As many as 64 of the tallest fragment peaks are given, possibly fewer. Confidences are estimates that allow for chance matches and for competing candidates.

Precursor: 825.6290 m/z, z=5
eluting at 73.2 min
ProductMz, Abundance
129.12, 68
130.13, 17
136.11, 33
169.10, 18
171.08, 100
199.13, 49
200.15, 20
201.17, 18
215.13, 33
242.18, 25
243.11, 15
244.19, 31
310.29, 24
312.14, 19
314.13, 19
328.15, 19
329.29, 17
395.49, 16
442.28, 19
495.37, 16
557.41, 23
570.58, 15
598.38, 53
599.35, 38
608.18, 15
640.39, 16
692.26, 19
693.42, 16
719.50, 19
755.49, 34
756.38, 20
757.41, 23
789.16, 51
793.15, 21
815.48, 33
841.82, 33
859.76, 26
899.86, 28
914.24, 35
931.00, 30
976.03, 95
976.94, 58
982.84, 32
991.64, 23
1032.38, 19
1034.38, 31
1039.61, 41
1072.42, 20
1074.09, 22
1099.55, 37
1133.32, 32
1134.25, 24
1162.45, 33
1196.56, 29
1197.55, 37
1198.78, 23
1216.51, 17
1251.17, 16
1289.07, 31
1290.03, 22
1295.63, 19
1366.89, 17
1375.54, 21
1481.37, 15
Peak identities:
ion	m/z
y6	692.26
y7 +P	789.16
y10 +PNV	1099.55
y11 +P	1196.56
y12 +V	1295.63
y18²⁺	976.03
y20²⁺ +WK	1133.32
y23²⁺ +PVD	1289.07
y23³⁺	859.76
y27²⁺	1481.37
b2 +VV	199.13
b3 +D	314.13
b7	755.49
y1-H2O	129.12
a2	171.08
b7 M+1	756.38
Sequence: VVDSLQLTAVHNVATPVDWKPGDRVMVPPNVPEEEASK
How sure: high
Other candidates: nothing close
Modified residues: none; Calculated mass: 4123.1048 Da; Bonds covered: 12 of 37; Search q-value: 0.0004; Source protein: Peroxiredoxin-6 (prdx6.S, Q7SYQ4)

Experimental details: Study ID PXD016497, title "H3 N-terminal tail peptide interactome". The sample analysed here came from Xenopus laevis. Sample details: material: egg extract; extract: biotinylated H3.3 N-terminal tail peptide pull-down, streptavidin beads. Proteins were proteolysed with trypsin. Measured on Orbitrap Fusion (HCD). Fragment masses are of low resolution, good to about 0.5 m/z.